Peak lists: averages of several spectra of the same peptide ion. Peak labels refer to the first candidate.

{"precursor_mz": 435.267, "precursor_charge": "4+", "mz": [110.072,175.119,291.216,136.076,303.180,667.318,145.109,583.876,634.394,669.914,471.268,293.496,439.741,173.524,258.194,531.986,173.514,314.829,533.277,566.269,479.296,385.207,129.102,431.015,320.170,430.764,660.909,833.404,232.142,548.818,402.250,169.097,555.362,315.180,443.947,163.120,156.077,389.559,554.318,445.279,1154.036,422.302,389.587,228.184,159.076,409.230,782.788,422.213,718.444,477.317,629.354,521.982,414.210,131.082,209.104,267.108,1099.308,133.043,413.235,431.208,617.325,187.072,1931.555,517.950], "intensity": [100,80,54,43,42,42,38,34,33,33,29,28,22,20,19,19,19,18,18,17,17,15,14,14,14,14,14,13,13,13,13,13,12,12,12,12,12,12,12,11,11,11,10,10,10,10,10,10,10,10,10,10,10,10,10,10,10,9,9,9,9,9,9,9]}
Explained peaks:
| m/z | ion |
|---|---|
| 175.119 | y1 +R |
| 409.230 | y3 +PH |
| 477.317 | y5 2+ +K(+144.10)K(+144.10) |
| 555.362 | y7 2+ +GV |
| 583.876 | y8 2+ +G |
| 389.587 | y8 3+ |
| 634.394 | y9 2+ +T |
| 669.914 | y10 2+ +A |
| 718.444 | y11 2+ +P |
| 479.296 | y11 3+ |
| 232.142 | b1 +(+144.10)-S |
| 303.180 | b2 +A |
| 471.268 | b4 +PA |
| 443.947 | b10 3+ |
| 521.982 | b12 3+ +PH |
| 660.909 | y10-H2O 2+ |
| 554.318 | b5-H2O |
| 430.764 | prec-H2O 4+ |
| 431.015 | prec-NH3 4+ |
| 131.082 | int. TG-CO |
| 159.076 | int. TG |
| 169.097 | int. AP |
| 110.072 | imm H |
| 145.109 | whole tag |
Leading candidate: (+144.10)-SAPATGGVK(+144.10)K(+144.10)PHR
Certainty: very high
Alternative assignments: -
Modified residues: an iTRAQ 4-plex tag on the N-terminus, an iTRAQ 4-plex tag on K9 and an iTRAQ 4-plex tag on K10
Backbone bonds with an ion: 9 of 12
Order not fixed by the main ion series: G7-V8, P11-H12

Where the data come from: Derived from Plasmodium falciparum. Fragmentation = HCD.